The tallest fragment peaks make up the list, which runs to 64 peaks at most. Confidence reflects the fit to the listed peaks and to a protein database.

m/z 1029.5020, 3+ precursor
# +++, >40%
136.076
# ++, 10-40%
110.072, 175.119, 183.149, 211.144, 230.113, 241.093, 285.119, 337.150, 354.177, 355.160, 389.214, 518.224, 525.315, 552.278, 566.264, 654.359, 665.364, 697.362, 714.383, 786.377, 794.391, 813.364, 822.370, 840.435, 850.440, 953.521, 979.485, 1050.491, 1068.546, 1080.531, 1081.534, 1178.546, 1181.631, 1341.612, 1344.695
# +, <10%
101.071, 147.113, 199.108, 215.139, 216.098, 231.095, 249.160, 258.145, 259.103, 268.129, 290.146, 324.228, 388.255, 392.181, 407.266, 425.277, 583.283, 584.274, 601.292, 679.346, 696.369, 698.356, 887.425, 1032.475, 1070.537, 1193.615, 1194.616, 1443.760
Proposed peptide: [Formyl]-GLSSYLHTYQYSNTVYLDLWEHLQK
Match probability: 0.85
Alternatives: other (confidence 0.15)
Molecular formula: C143H204N34O43
Monoisotopic mass: 3085.4822 Da
Precursor error: +0.7 ppm
Share of listed intensity explained: 52%
Bonds covered: 16 of 24
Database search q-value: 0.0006
Organism: Mus musculus
Peak annotations: 101.071 = imm(Q), 110.072 = imm(H), 136.076 = imm(Y), 147.113 = y1+, 199.108 = b2+, 216.098 = int NT, 258.145 = a3+, 268.129 = b3-H2O+, 355.160 = b4-H2O+, 388.255 = y3+, 392.181 = int YLD, 518.224 = b5-H2O+, 525.315 = y4+, 654.359 = y5+, 786.377 = b7+, 813.364 = b14-H2O++, 822.370 = b14++, 840.435 = y6+, 887.425 = b8+, 953.521 = y7+, 1032.475 = b9-H2O+, 1050.491 = b9+, 1068.546 = y8+, 1178.546 = b10+, 1181.631 = y9+, 1341.612 = b11+, 1344.695 = y10+, 1443.760 = y11+

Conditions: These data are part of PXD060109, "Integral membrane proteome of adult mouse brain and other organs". The sample comes from Mus musculus. Enzymatic digestion was performed using trypsin.